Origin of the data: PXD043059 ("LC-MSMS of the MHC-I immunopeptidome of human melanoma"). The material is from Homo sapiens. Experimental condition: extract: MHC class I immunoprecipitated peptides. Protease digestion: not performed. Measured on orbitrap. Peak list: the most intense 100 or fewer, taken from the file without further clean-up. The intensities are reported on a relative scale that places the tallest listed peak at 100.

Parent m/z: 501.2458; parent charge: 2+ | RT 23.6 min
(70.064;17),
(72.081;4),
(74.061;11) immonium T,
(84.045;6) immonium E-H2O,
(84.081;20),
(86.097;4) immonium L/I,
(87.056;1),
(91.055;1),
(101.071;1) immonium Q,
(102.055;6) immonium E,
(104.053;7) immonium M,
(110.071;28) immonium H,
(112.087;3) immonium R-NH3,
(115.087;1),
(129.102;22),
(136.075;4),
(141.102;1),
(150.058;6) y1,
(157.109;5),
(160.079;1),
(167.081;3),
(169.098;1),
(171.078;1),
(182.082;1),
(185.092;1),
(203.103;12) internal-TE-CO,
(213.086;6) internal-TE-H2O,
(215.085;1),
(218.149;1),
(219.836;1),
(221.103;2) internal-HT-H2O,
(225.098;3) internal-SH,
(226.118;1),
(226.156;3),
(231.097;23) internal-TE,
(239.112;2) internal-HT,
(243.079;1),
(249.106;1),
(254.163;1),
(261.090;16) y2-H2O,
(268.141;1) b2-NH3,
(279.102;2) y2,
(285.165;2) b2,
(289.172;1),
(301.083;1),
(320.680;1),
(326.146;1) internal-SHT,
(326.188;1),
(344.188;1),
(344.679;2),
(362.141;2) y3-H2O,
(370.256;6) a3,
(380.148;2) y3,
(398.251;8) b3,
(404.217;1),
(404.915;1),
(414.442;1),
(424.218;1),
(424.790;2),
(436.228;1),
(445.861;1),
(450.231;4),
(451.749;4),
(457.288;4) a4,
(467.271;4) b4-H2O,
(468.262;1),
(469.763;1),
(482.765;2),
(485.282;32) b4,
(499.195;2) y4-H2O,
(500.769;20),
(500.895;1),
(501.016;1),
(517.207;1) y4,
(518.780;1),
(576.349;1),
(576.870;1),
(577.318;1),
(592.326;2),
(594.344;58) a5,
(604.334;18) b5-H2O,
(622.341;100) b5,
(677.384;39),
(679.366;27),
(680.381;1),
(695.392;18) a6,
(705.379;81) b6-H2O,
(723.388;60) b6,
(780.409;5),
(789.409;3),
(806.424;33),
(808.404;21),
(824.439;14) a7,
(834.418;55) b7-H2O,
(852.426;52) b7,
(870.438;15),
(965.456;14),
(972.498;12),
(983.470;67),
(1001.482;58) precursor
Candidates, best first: {"RQISHTEM": "99%"}
Chemical formula: C40H68N14O14S
Calculated mass: 1000.4760 Da
Explained intensity: 65%
Organism: Homo sapiens